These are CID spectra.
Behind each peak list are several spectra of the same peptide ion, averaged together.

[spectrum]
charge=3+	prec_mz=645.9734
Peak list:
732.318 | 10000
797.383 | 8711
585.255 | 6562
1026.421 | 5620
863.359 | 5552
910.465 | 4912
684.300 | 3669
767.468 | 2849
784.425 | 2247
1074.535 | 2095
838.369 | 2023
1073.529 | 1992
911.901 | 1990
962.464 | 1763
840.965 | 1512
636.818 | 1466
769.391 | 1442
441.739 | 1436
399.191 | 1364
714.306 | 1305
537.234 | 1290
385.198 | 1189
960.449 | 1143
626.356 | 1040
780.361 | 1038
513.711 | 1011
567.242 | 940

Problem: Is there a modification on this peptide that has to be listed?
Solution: No, nothing to report.

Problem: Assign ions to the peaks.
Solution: y3 (399.191), y8^2 (513.711), y5-18 (567.242), y5 (585.255), b6 (684.300), y6-18 (714.306), y6 (732.318), a7 (769.391), b7-17 (780.361), b7 (797.383), y14^2 (838.369), y7 (863.359), b8 (910.465), y15^2 (911.901), y8 (1026.421), b9 (1073.529), b9+i (1074.535)

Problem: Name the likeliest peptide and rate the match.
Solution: LFGDHNLIYMFGEDHK - high, 99%

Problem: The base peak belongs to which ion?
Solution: You are looking at y6 at m/z 732.318, which corresponds to the last 6 residues (FGEDHK), charge 1+.

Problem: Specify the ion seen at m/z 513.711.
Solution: The identity of the m/z 513.711 peak is y8^2: the last 8 residues (YMFGEDHK), charge 2+.